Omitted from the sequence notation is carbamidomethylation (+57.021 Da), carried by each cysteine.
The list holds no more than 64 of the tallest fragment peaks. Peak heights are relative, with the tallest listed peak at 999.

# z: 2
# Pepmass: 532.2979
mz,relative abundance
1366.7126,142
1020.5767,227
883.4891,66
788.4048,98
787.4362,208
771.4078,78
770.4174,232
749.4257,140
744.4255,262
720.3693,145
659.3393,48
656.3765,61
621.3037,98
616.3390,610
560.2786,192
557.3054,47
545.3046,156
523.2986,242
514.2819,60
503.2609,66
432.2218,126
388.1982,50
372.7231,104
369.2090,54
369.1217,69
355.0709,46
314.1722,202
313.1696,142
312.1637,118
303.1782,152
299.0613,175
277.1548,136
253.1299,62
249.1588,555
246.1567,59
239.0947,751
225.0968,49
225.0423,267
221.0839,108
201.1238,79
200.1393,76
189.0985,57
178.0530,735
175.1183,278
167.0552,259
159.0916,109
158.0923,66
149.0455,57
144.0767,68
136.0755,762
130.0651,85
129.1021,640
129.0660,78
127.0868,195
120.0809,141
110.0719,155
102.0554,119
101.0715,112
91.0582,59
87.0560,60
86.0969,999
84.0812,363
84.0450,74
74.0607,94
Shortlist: unknown

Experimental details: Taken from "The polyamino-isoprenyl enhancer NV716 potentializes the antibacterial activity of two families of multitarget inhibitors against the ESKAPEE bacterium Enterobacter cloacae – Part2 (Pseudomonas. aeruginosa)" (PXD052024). In terms of species, the sample is from Pseudomonas aeruginosa BWHPSA046. Conditions of this sample: strain: PAO1; material: total cell lysate; extract: streptavidin enrichment of desthiobiotin-clicked proteins. Protease used: trypsin. Note that the instrument was Q Exactive Plus. The peak lists were processed by MaxQuant, which moves fragments of known charge to their 1+ m/z.